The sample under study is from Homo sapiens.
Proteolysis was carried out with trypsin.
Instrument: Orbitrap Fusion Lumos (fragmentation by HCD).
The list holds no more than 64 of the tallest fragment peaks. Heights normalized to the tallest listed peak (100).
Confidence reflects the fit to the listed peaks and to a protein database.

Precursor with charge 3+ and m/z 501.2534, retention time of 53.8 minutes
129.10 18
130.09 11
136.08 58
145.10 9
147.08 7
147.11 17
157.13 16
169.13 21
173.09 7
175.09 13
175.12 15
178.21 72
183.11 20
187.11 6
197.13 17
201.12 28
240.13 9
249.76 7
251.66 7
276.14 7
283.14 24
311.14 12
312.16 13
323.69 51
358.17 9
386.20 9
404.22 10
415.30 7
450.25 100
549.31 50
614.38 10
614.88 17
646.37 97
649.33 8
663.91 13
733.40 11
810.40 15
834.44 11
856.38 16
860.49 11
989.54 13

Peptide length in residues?
Peptide length = 11 residues.

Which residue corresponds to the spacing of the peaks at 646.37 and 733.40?
For a gap of 87.03, the match is serine (S), with residue mass 87.03.

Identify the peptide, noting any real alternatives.
YFK[GG]DTSPVFQR
Confidence: very strong, 99%

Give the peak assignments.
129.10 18 unknown
130.09 11 unknown
136.08 58 imm. Y
145.10 9 unknown
147.08 7 unknown
147.11 17 unknown
157.13 16 unknown
169.13 21 internal PV-CO
173.09 7 unknown
175.09 13 unknown
175.12 15 y1
178.21 72 unknown
183.11 20 unknown
187.11 6 unknown
197.13 17 internal PV
201.12 28 unknown
240.13 9 unknown
249.76 7 unknown
251.66 7 unknown
276.14 7 internal FQ
283.14 24 a2
311.14 12 b2
312.16 13 unknown
323.69 51 y5++
358.17 9 internal K[GG]D
386.20 9 unknown
404.22 10 unknown
415.30 7 unknown
450.25 100 y3
549.31 50 y4
614.38 10 unknown
614.88 17 unknown
646.37 97 y5
649.33 8 unknown
663.91 13 unknown
733.40 11 y6
810.40 15 unknown
834.44 11 y7
856.38 16 b6
860.49 11 unknown
989.54 13 unknown